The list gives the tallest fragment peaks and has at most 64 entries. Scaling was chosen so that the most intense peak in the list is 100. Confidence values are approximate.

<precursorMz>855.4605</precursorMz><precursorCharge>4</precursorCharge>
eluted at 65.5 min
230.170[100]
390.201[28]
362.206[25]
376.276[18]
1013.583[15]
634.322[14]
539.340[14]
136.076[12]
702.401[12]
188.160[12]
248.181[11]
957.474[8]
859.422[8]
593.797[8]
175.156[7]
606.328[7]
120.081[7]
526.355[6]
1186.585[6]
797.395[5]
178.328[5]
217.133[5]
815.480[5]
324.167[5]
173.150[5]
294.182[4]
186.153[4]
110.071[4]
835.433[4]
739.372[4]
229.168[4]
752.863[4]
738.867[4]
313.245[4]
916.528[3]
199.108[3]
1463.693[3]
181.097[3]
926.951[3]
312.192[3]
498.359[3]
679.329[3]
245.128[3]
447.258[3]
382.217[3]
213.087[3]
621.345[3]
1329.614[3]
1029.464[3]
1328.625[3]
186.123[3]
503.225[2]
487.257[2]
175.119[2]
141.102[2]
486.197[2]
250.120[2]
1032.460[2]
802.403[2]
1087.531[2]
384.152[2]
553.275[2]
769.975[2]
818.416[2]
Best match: [TMT6plex]-C[Carbamidomethyl]PFPSRPDNGFVNYPAK[TMT6plex]PTLYYK[TMT6plex]
ID confidence: confident
Chemical formula: C152[13C]12H243N34[15N]3O40S
Precursor error: -0.7 ppm
Matched intensity: 73%
Source protein: Beta-2-glycoprotein 1 (APOH, P02749)
Protein positions: 205-227
Taxon: Homo sapiens
Residues whose order the peaks leave open: P4-S5, R6-D8, N9-G10, P15-K17
Explained peaks:
120.081,Imm-F
136.076,Imm-Y
181.097,PT-18 internal
199.108,PT internal
213.087,PD internal
217.133,PF-28 internal
230.170,intact tag
245.128,PF internal
294.182,PTL-18 internal
312.192,PTL internal
362.206,a1
376.276,y1
384.152,PDNG internal
390.201,b1
487.257,b2
526.355,PAK[TMT6plex] internal
539.340,y2
553.275,PSRPD internal
593.797,b8(2+)
606.328,a3
634.322,b3
679.329,b10(2+)
702.401,y3
752.863,b11(2+)
769.975,y9(2+)
802.403,b12(2+)
815.480,y4
818.416,b5
859.422,b13(2+)
916.528,y5
957.474,b6-17
1013.583,y6
1186.585,b8

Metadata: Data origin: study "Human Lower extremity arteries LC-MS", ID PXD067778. The analysed material came from Homo sapiens. Sample details: material: lower extremity artery. Proteolytic enzyme: trypsin. Mass spectrometer TripleTOF 5600, fragmentation HCD.